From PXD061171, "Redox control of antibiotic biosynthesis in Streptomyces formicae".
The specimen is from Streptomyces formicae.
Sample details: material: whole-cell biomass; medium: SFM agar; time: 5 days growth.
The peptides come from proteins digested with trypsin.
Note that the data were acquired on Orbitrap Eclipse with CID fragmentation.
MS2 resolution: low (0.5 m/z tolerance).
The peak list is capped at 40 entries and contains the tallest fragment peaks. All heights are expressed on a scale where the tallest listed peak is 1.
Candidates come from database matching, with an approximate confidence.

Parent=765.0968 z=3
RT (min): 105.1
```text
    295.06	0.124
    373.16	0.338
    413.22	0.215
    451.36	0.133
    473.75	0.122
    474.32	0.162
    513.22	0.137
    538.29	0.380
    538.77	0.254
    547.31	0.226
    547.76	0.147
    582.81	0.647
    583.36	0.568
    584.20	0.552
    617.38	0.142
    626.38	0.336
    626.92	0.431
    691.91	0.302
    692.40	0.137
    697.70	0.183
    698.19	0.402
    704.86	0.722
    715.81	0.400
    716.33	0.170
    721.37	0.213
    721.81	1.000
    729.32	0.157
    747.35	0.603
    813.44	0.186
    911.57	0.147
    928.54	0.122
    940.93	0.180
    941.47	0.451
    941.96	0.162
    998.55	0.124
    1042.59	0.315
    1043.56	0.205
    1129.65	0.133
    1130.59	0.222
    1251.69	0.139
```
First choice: [+304.2071]-LVVDNTFASPYLQQPLAL
Assignment confidence: toss-up
Measured neutral mass: 2292.269 Da
Annotation: y4 = 413.22, b6 2+ = 473.75, b7 2+ = 547.31, b9-H2O 2+ = 617.38, b9 2+ = 626.38, b11-H2O 2+ = 747.35, b12 2+ = 813.44, b6-H2O or y8-NH3 = 928.54, b14 2+ = 941.47, y9 = 1042.59, y9 iso1 = 1043.56, y10 = 1129.65, b9 = 1251.69